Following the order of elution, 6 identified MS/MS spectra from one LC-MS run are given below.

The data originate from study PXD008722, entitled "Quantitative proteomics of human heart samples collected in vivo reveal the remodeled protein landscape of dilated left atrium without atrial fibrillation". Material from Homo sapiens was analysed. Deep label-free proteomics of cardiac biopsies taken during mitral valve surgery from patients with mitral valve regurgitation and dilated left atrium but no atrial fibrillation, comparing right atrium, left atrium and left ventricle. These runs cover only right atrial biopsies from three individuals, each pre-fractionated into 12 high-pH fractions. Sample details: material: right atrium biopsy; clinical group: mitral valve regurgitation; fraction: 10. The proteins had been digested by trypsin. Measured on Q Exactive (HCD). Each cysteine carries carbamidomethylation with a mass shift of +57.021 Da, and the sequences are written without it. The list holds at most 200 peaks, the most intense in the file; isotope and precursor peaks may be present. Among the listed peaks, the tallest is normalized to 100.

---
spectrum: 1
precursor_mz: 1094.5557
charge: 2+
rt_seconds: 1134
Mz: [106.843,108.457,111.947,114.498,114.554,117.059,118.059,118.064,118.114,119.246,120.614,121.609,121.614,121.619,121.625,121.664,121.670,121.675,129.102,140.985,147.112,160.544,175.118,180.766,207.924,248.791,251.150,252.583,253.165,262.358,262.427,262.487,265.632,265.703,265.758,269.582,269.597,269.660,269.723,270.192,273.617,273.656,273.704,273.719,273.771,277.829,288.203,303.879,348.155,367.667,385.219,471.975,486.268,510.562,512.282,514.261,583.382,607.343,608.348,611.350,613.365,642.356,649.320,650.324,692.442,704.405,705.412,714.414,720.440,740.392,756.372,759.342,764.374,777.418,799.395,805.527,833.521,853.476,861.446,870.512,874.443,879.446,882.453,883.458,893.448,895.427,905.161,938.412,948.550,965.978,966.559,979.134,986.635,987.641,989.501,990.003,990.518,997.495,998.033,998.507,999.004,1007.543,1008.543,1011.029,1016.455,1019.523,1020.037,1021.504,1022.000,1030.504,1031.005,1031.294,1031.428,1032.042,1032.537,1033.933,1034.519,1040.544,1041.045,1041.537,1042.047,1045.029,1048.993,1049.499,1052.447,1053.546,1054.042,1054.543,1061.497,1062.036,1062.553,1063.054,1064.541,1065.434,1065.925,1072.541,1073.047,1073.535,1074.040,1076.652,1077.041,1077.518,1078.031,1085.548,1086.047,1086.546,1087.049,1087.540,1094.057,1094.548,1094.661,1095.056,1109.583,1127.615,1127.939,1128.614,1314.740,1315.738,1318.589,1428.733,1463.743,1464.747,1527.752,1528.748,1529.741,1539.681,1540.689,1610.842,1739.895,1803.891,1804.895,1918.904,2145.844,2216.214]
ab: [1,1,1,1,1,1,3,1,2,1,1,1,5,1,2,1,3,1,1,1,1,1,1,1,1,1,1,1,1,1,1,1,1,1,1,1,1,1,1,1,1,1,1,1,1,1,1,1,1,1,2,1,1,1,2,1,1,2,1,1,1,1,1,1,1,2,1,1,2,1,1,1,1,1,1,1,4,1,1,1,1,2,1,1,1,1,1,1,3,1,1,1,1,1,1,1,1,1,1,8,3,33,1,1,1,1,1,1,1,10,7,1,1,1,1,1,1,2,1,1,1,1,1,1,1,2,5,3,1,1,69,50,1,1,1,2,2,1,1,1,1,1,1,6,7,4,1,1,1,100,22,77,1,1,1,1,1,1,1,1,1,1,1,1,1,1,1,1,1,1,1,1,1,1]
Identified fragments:
ion	m/z
y1-H2O	129.102
y1	147.112
b2-NH3	253.165
b2	270.192
b3	385.219
a4	486.268
b4	514.261
y5	613.365
y6	714.414
y7	870.512
b15++	893.448
b9-CH4SO	997.495
b17++	1021.504
b17++ isotope	1022.000
b9	1061.497
precursor-CH4SO++	1062.553
precursor-CH4SO++ isotope	1063.054
precursor-H2O++	1085.548
precursor-H2O++ isotope	1086.047
precursor-H2O++ 2nd isotope	1086.546
precursor-H2O++ 3rd isotope	1087.049
precursor++	1094.548
precursor++ isotope	1095.056
y9	1127.615
y9 isotope	1128.614
b11	1318.589
y12	1428.733
y14-CH4SO	1610.842
y15-CH4SO	1739.895
y15	1803.891
y15 isotope	1804.895
y16	1918.904
Match: IRDEM[Oxidation]VATEQERTPLQQK (90%)
Mass error: +0.7 ppm; Observed mass: 2187.097 Da

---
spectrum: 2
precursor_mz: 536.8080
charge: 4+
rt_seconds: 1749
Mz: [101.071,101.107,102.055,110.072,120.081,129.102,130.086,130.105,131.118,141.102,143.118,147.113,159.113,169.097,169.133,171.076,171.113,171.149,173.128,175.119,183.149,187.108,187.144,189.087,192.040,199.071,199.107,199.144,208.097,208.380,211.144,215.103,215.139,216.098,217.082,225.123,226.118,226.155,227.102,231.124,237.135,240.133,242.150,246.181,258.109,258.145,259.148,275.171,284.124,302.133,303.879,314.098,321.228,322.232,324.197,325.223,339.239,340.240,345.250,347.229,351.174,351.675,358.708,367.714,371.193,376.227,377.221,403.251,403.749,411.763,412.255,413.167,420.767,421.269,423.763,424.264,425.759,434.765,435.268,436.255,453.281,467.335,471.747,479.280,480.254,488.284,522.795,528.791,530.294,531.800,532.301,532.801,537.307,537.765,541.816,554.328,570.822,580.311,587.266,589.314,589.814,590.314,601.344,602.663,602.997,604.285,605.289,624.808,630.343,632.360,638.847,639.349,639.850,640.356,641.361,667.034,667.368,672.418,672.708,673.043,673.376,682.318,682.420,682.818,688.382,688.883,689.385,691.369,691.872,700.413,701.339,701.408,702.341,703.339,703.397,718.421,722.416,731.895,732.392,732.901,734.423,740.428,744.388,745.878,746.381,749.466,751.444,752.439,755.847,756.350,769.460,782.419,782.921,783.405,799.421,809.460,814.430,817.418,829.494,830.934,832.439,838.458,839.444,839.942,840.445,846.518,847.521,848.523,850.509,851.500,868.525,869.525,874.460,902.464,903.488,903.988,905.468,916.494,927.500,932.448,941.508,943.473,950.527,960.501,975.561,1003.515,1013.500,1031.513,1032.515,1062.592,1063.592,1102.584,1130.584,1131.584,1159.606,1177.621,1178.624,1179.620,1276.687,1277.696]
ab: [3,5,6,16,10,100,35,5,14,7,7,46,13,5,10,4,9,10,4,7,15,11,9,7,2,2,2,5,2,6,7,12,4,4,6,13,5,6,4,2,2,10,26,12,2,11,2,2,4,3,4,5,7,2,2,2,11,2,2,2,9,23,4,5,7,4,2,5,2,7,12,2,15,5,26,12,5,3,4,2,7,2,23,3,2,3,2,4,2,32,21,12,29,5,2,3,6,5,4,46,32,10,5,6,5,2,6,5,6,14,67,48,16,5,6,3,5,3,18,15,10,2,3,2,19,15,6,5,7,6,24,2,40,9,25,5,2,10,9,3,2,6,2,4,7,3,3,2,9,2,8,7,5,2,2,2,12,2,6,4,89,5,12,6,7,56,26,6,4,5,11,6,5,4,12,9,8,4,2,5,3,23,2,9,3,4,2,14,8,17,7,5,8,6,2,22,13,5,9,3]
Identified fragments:
ion	m/z
a1	101.107
imm(E)	102.055
imm(F)	120.081
y1-H2O	129.102
y1-NH3	130.086
y1-H2O isotope	130.105
y1	147.113
b2	226.155
y2	246.181
VDS-H2O internal	284.124
VDS internal	302.133
b3-H2O	321.228
b3-H2O isotope	322.232
b3	339.239
b3 isotope	340.240
y3	347.229
b7-H2O++	376.227
y7++	423.763
y7++ isotope	424.264
b8-H2O++	425.759
b8++	434.765
PLKN internal	453.281
b4	467.335
y8-H2O++	479.280
y8++	488.284
y9-H2O++	522.795
y9++	531.800
y9++ isotope	532.301
y9++ 2nd isotope	532.801
b10++	541.816
PLKNT internal	554.328
y10-H2O++	580.311
y10++	589.314
y10++ isotope	589.814
y10++ 2nd isotope	590.314
PVRFT internal	601.344
y16+++	602.663
y16+++ isotope	602.997
y11++	638.847
y11++ isotope	639.349
y11++ 2nd isotope	639.850
y11++ 3rd isotope	640.356
PLKNTS internal	641.361
y18+++	672.708
y18+++ isotope	673.043
y18+++ 2nd isotope	673.376
b6	682.420
y12++	688.382
y12++ isotope	688.883
y12++ 2nd isotope	689.385
PVRFTV internal	700.413
y13++	731.895
y13++ isotope	732.392
y13++ 2nd isotope	732.901
y6	749.466
b7-H2O	751.444
b7	769.460
y14++	782.419
y14++ isotope	782.921
y7-NH3	829.494
y15-NH3++	830.934
y15++	839.444
y15++ isotope	839.942
y15++ 2nd isotope	840.445
y7	846.518
y7 isotope	847.521
y7 2nd isotope	848.523
b8-H2O	850.509
b8-NH3	851.500
b8	868.525
b8 isotope	869.525
y16++	903.488
y16++ isotope	903.988
b17-NH3++	941.508
y8	975.561
y9	1062.592
y9 isotope	1063.592
y10-H2O	1159.606
y10	1177.621
y10 isotope	1178.624
y10 2nd isotope	1179.620
y11	1276.687
y11 isotope	1277.696
Match: KPLKNTSVVDSEPVRFTVK (99%)
Mass error: +1.3 ppm; Observed mass: 2143.203 Da

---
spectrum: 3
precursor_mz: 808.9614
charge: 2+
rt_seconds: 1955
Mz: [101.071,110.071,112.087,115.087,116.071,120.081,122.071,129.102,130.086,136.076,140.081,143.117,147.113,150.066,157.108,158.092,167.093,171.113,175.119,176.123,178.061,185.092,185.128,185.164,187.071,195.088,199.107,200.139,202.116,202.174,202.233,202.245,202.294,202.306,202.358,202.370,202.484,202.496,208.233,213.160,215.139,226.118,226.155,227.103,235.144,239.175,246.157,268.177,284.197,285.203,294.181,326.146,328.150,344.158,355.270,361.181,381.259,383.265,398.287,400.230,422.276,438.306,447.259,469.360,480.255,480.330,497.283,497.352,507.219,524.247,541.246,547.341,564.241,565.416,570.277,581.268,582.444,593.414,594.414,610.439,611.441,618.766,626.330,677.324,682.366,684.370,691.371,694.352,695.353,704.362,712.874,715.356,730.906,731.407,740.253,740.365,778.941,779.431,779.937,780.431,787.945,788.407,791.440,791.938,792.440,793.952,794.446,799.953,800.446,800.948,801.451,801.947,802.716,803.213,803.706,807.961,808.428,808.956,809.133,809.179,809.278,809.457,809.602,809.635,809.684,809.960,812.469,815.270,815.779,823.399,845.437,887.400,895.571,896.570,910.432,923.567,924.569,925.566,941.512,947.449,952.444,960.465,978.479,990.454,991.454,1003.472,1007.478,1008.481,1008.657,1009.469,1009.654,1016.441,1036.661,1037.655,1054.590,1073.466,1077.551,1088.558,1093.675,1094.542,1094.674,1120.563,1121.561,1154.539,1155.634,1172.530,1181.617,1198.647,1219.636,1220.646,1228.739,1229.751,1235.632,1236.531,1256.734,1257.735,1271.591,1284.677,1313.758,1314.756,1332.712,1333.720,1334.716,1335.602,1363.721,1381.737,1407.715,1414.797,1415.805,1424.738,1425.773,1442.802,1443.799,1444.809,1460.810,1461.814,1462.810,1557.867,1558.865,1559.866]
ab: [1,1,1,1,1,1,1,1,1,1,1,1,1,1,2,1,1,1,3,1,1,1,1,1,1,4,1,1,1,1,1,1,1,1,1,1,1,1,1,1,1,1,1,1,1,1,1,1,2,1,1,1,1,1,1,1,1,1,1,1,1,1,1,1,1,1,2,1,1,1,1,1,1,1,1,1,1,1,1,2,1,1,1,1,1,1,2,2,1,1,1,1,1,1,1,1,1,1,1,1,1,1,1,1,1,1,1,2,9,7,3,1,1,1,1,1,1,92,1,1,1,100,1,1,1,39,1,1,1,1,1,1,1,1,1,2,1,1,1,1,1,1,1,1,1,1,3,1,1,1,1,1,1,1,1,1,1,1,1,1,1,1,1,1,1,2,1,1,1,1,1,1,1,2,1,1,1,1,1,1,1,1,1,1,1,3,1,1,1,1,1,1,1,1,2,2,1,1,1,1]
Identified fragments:
ion	m/z
imm(R-NH3)	112.087
imm(Y)	136.076
LG-CO internal	143.117
y1-H2O	157.108
y1-NH3	158.092
LG internal	171.113
y1	175.119
y1 isotope	176.123
PS internal	185.092
LV-CO internal	185.164
GE internal	187.071
LV internal	213.160
b2-NH3	268.177
y3-NH3	344.158
y3	361.181
b3-NH3	381.259
b3	398.287
a4	469.360
b4-NH3	480.330
b4	497.352
y4-NH3	507.219
y4	524.247
b10++	547.341
y5-NH3	564.241
y5	581.268
a5	582.444
b5-NH3	593.414
b5-NH3 isotope	594.414
b5	610.439
b5 isotope	611.441
y6-NH3	677.324
y6	694.352
y6 isotope	695.353
y13++	730.906
y13++ isotope	731.407
precursor-H2O++	799.953
precursor-NH3++	800.446
precursor-NH3++ isotope	800.948
precursor-NH3++ 2nd isotope	801.451
precursor-NH3++ 3rd isotope	801.947
precursor++	808.956
y7	823.399
a8	895.571
a8 isotope	896.570
y8	910.432
b8	923.567
b8 isotope	924.569
b8 2nd isotope	925.566
y9-NH3	990.454
y9-NH3 isotope	991.454
y9	1007.478
y9 isotope	1008.481
b10	1093.675
b10 isotope	1094.674
y10	1120.563
y10 isotope	1121.561
y11	1219.636
y11 isotope	1220.646
a11	1228.739
a11 isotope	1229.751
b11	1256.734
b11 isotope	1257.735
b12	1313.758
b12 isotope	1314.756
y12	1332.712
y12 isotope	1333.720
y12 2nd isotope	1334.716
a13	1414.797
a13 isotope	1415.805
b13-NH3	1425.773
b13	1442.802
b13 isotope	1443.799
b13 2nd isotope	1444.809
y13	1460.810
y13 isotope	1461.814
y13 2nd isotope	1462.810
Match: RKLVIPSELGYGER (99%)
Mass error: +2.3 ppm; Observed mass: 1615.908 Da

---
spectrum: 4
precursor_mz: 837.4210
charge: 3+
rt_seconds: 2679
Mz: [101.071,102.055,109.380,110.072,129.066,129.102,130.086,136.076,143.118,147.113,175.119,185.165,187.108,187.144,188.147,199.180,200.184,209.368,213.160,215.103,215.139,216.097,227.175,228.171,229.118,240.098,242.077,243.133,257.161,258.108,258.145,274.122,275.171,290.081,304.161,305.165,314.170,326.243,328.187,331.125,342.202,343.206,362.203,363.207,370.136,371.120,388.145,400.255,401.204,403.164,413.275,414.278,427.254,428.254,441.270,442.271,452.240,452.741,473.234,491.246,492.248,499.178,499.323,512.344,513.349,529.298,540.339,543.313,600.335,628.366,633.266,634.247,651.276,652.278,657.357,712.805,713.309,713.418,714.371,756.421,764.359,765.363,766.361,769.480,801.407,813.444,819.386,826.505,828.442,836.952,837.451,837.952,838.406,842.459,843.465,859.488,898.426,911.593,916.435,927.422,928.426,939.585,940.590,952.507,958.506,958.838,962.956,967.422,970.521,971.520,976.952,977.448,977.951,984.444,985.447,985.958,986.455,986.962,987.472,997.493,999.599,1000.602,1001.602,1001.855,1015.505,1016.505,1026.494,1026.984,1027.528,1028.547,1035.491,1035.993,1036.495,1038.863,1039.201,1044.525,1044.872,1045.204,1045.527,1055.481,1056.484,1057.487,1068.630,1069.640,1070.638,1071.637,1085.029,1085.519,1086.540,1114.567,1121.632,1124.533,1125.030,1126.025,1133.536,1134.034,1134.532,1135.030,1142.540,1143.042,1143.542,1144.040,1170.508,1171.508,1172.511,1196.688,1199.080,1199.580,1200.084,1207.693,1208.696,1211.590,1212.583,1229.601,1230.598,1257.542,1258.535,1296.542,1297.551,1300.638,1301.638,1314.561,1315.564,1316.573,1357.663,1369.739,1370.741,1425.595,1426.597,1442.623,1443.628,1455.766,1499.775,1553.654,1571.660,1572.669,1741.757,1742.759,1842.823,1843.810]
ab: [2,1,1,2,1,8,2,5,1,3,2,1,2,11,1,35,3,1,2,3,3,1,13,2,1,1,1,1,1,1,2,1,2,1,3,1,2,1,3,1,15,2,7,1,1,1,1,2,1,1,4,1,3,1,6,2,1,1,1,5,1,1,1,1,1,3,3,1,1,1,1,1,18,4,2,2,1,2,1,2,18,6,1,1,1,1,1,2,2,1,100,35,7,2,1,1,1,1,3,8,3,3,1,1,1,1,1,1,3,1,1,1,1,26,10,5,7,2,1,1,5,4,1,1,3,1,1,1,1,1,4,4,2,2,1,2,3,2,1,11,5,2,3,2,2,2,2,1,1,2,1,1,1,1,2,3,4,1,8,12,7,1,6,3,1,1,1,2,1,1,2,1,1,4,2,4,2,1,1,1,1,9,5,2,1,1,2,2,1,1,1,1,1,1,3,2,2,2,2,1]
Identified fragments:
ion	m/z
imm(Q)	101.071
imm(E)	102.055
AG internal	129.066
y1-H2O	129.102
y1-NH3	130.086
imm(Y)	136.076
y1	147.113
DV-CO internal	187.108
a2	199.180
a2 isotope	200.184
DV internal	215.103
IE-CO internal	215.139
SQ internal	216.097
b2	227.175
VK internal	228.171
ID internal	229.118
EQ-H2O internal	240.098
IE internal	243.133
y2-H2O	257.161
EQ internal	258.108
y2-NH3	258.145
LC internal	274.122
y2	275.171
CE internal	290.081
DVV internal	314.170
IDV internal	328.187
GSDA internal	331.125
b3	342.202
b3 isotope	343.206
y3	362.203
y3 isotope	363.207
QGSD internal	388.145
KTGI internal	400.255
TGIE internal	401.204
LCE internal	403.164
a4	413.275
a4 isotope	414.278
IDVV internal	427.254
IDVV internal isotope	428.254
b4	441.270
b4 isotope	442.271
y4-H2O	473.234
y4	491.246
y4 isotope	492.248
a5	512.344
b5	540.339
y5-H2O	633.266
y5-NH3	634.247
y5	651.276
y5 isotope	652.278
y13-H2O++	712.805
y13-H2O++ isotope	713.309
y6	764.359
y6 isotope	765.363
y6 2nd isotope	766.361
b7	769.480
b8	826.505
a9	911.593
y7	927.422
y7 isotope	928.426
b9	939.585
b9 isotope	940.590
y8-NH3	967.422
y18-H2O++	976.952
y18-NH3++	977.448
y18-NH3++ isotope	977.951
y8	984.444
y8 isotope	985.447
y8 2nd isotope	986.455
y19-H2O++	1026.494
y19++	1035.491
y19++ isotope	1035.993
y19++ 2nd isotope	1036.495
y9	1055.481
y9 isotope	1056.484
y9 2nd isotope	1057.487
b10	1068.630
b10 isotope	1069.640
b10 2nd isotope	1070.638
b10 3rd isotope	1071.637
y20++	1085.029
y21-H2O++	1133.536
y21-NH3++	1134.034
y21-NH3++ isotope	1134.532
y21-NH3++ 2nd isotope	1135.030
y21++	1142.540
y21++ isotope	1143.042
y21++ 2nd isotope	1143.542
y21++ 3rd isotope	1144.040
y10	1170.508
y10 isotope	1171.508
y10 2nd isotope	1172.511
b11	1196.688
y22++	1199.080
y22++ isotope	1199.580
y22++ 2nd isotope	1200.084
y11	1257.542
y11 isotope	1258.535
y12-H2O	1296.542
y12-H2O isotope	1297.551
y12	1314.561
y12 isotope	1315.564
y12 2nd isotope	1316.573
y13-NH3	1425.595
y13-NH3 isotope	1426.597
y13	1442.623
y13 isotope	1443.628
b14	1455.766
y14-H2O	1553.654
y14	1571.660
y14 isotope	1572.669
y16	1741.757
y16 isotope	1742.759
y17	1842.823
y17 isotope	1843.810
Match: IIDVVKTGIEQGSDAGYLCESQK (99%)
Mass error: +1.7 ppm; Observed mass: 2509.241 Da

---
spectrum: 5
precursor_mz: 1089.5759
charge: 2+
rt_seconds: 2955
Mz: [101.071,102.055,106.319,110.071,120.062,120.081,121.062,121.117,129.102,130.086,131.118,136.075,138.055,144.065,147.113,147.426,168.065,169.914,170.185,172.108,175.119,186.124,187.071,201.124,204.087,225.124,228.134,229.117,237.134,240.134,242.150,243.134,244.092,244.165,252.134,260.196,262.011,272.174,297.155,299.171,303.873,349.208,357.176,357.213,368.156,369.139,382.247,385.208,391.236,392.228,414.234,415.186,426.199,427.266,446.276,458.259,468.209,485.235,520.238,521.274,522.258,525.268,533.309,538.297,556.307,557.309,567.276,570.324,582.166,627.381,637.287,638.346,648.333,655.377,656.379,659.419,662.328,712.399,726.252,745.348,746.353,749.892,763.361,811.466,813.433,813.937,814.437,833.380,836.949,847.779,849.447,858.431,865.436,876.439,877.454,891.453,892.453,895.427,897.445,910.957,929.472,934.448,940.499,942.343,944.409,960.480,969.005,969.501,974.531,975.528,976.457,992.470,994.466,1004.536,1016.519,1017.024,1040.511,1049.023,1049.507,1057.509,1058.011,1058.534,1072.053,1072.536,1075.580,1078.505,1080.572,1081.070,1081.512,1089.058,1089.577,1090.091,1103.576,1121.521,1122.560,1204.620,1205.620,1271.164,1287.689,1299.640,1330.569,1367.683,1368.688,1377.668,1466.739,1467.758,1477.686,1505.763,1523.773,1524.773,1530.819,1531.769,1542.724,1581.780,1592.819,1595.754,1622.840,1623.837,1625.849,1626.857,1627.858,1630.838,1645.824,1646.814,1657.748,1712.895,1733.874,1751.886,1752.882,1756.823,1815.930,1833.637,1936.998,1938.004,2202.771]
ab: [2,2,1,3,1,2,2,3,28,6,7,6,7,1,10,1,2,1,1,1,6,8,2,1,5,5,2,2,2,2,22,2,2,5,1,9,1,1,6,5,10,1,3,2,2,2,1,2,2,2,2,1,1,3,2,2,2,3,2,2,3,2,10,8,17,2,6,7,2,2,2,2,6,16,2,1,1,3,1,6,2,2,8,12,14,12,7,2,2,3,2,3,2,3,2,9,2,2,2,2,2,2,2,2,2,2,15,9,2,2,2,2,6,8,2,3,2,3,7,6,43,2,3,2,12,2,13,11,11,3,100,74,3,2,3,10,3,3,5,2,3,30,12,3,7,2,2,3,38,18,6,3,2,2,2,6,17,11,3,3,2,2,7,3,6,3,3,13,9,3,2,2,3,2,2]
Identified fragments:
ion	m/z
imm(Q)	101.071
imm(E)	102.055
y1-H2O	129.102
y1-NH3	130.086
imm(Y)	136.075
y1	147.113
GK internal	186.124
EV-CO internal	201.124
b2-NH3	225.124
EV internal	229.117
b2	242.150
y2	260.196
b3	299.171
KEV internal	357.213
EVGV internal	385.208
GKEV internal	414.234
b4	427.266
y3	446.276
y4	533.309
y9++	538.297
b5	556.307
b5 isotope	557.309
a6	627.381
b6-NH3	638.346
y5	648.333
b6	655.377
b6 isotope	656.379
b7	712.399
y6-H2O	745.348
y6-H2O isotope	746.353
y6	763.361
b8	811.466
b16-NH3++	858.431
y15++	876.439
y7	891.453
y7 isotope	892.453
y16++	940.499
y17-NH3++	960.480
y17++	969.005
y17++ isotope	969.501
b9	974.531
b9 isotope	975.528
y8	1004.536
b18++	1016.519
b18++ isotope	1017.024
y9	1075.580
precursor-H2O++	1080.572
precursor-H2O++ isotope	1081.070
precursor++	1089.577
b10	1103.576
y10	1204.620
y10 isotope	1205.620
b12	1287.689
y11	1367.683
y11 isotope	1368.688
y12	1466.739
y13-H2O	1505.763
y13	1523.773
y13 isotope	1524.773
b14	1530.819
y14	1622.840
y14 isotope	1623.837
b15	1645.824
b15 isotope	1646.814
y15-H2O	1733.874
y15	1751.886
y15 isotope	1752.882
y17	1936.998
y17 isotope	1938.004
Match: LQGKEVGVYEALKDDSWLK (99%)
Mass error: +0.2 ppm; Observed mass: 2177.137 Da

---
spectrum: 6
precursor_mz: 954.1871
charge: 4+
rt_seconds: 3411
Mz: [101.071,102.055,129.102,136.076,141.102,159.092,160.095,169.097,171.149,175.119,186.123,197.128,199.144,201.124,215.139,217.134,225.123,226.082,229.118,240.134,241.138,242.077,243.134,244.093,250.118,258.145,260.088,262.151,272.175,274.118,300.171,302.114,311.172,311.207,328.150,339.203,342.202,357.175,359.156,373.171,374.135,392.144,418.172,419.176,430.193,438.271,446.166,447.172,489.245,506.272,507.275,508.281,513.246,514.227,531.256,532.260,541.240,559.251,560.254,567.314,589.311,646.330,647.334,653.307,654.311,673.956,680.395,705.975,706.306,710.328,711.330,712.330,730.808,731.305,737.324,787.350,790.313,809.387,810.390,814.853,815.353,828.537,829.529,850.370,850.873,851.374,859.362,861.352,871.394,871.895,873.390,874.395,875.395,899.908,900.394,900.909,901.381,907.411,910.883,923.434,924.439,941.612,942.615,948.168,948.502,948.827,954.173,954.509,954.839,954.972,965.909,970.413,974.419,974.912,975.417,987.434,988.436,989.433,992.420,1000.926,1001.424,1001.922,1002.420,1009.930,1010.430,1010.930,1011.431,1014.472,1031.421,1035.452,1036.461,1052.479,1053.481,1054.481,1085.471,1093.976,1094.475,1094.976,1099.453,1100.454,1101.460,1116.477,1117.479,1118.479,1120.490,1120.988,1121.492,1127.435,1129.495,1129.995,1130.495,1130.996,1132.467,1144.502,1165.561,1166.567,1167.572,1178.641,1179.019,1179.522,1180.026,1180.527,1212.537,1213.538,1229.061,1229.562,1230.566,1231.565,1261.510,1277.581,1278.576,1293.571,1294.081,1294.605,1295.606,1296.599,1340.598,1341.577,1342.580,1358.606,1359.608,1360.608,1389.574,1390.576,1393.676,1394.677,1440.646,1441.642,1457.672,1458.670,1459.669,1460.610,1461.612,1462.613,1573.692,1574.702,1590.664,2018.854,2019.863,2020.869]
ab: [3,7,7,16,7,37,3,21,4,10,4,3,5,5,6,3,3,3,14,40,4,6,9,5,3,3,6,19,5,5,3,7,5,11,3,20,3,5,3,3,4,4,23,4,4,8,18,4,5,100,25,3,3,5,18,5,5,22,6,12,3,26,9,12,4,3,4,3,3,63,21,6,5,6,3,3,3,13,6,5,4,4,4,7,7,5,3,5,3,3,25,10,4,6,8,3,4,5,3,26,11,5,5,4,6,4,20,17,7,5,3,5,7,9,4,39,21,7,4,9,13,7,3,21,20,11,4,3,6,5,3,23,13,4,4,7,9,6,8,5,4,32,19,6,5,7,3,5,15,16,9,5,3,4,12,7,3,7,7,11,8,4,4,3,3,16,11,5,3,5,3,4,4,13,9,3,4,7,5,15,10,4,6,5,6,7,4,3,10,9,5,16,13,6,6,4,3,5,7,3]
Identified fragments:
ion	m/z
imm(Q)	101.071
imm(E)	102.055
imm(Y)	136.076
AP-CO internal	141.102
imm(W)	159.092
imm(W) isotope	160.095
AP internal	169.097
VV-CO internal	171.149
y1	175.119
VV internal	199.144
VE-CO internal	201.124
EL-CO internal	215.139
EL-H2O internal	225.123
VE internal	229.118
APA internal	240.134
APA internal isotope	241.138
b3-H2O	242.077
EL internal	243.134
DQ internal	244.093
b3	260.088
y2	262.151
WL-CO internal	272.175
DW-CO internal	274.118
WL internal	300.171
DW internal	302.114
APAA internal	311.172
PAAV internal	339.203
VEL internal	342.202
LEN internal	357.175
TEQ internal	359.156
a4	418.172
a4 isotope	419.176
TEQA internal	430.193
PAAVV internal	438.271
b4	446.166
b4 isotope	447.172
y4-NH3	489.245
y4	506.272
y4 isotope	507.275
y4 2nd isotope	508.281
a5	531.256
a5 isotope	532.260
b5-H2O	541.240
b5	559.251
b5 isotope	560.254
PAAVVE internal	567.314
y5-CH4SO	589.311
y6-CH4SO	646.330
y6-CH4SO isotope	647.334
y5	653.307
y5 isotope	654.311
y6	710.328
y6 isotope	711.330
y6 2nd isotope	712.330
b7	731.305
b8	859.362
y7	873.390
y7 isotope	874.395
y7 2nd isotope	875.395
b16-H2O++	901.381
y8-CH4SO	923.434
y8-CH4SO isotope	924.439
y8-NH3	970.413
b17++	974.419
y8	987.434
y8 isotope	988.436
y8 2nd isotope	989.433
b18-H2O++	1000.926
b18-NH3++	1001.424
b18-NH3++ isotope	1001.922
b18-NH3++ 2nd isotope	1002.420
b18++	1009.930
b18++ isotope	1010.430
b18++ 2nd isotope	1010.930
b18++ 3rd isotope	1011.431
y9-CH4SO	1052.479
y9-CH4SO isotope	1053.481
y9-CH4SO 2nd isotope	1054.481
b20-NH3++	1085.471
b20++	1093.976
b20++ isotope	1094.475
b20++ 2nd isotope	1094.976
y9-NH3	1099.453
y9-NH3 isotope	1100.454
y9-NH3 2nd isotope	1101.460
y9	1116.477
y9 isotope	1117.479
y9 2nd isotope	1118.479
b21-H2O++	1120.490
b21-H2O++ isotope	1120.988
b21-H2O++ 2nd isotope	1121.492
b21++	1129.495
b21++ isotope	1129.995
b21++ 2nd isotope	1130.495
b21++ 3rd isotope	1130.996
y10-CH4SO	1165.561
y10-CH4SO isotope	1166.567
y10-CH4SO 2nd isotope	1167.572
b22++	1179.019
b22++ isotope	1179.522
b22++ 2nd isotope	1180.026
b22++ 3rd isotope	1180.527
y10-NH3	1212.537
y10-NH3 isotope	1213.538
y10	1229.562
y10 isotope	1230.566
y10 2nd isotope	1231.565
y11-CH4SO	1294.605
y11-CH4SO isotope	1295.606
y11-CH4SO 2nd isotope	1296.599
y11-H2O	1340.598
y11-NH3	1341.577
y11-NH3 isotope	1342.580
y11	1358.606
y11 isotope	1359.608
y11 2nd isotope	1360.608
y12-CH4SO	1393.676
y12-CH4SO isotope	1394.677
y12-NH3	1440.646
y12-NH3 isotope	1441.642
y12	1457.672
y12 isotope	1458.670
y12 2nd isotope	1459.669
b18	2018.854
b18 isotope	2019.863
b18 2nd isotope	2020.869
Match: GSDWLGDQDAIHYMTEQAPAAVVELENYGM[Oxidation]PFSR (99%)
Mass error: +2.8 ppm; Observed mass: 3812.719 Da